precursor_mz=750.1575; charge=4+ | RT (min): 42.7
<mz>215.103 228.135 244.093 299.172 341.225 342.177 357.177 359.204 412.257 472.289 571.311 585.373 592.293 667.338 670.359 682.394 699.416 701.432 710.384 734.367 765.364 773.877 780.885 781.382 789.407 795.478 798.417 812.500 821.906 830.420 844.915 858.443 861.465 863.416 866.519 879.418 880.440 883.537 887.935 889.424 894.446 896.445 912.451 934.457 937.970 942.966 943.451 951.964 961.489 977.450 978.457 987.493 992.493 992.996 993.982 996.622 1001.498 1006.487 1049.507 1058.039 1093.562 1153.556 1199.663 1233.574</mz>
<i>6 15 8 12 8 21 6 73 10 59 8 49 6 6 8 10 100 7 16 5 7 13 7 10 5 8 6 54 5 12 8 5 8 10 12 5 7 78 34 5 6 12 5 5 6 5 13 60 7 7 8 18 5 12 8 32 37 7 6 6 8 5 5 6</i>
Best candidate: VDLKDYENQQK[Carbamidomethyl]QLDQVIAINLLPSR
P(correct): 0.70
Measured neutral mass: 2996.601 Da
Peaks accounted for: 359.204: y3, 472.289: y4, 585.373: y5, 699.416: y6, 812.500: y7, 883.537: y8, 996.622: y9, 215.103: b2, 571.311: b5, 734.367: b6, 863.416: b7, 977.450: b8, 1233.574: b10, 773.877: b12(2+), 830.420: b13(2+), 887.935: b14(2+), 592.293: b14(3+), 951.964: b15(2+), 1001.498: b16(2+), 1058.039: b17(2+), 1093.562: b18(2+), 342.177: y3-NH3, 228.135: y4-NH3(2+), 682.394: y6-NH3, 795.478: y7-NH3, 765.364: b12-NH3(2+), 821.906: b13-NH3(2+), 879.418: b14-NH3(2+), 942.966: b15-H2O(2+), 943.451: b15-NH3(2+), 992.493: b16-H2O(2+), 244.093: internal-EN, 299.172: internal-AIN, 357.177: internal-QLD, 412.257: internal-QVIA, 978.457: b8+i

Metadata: The sample is from Sus scrofa domesticus. Peptides were generated by digestion with trypsin. Fragmentation was carried out by HCD, with Q Exactive HF as the instrument.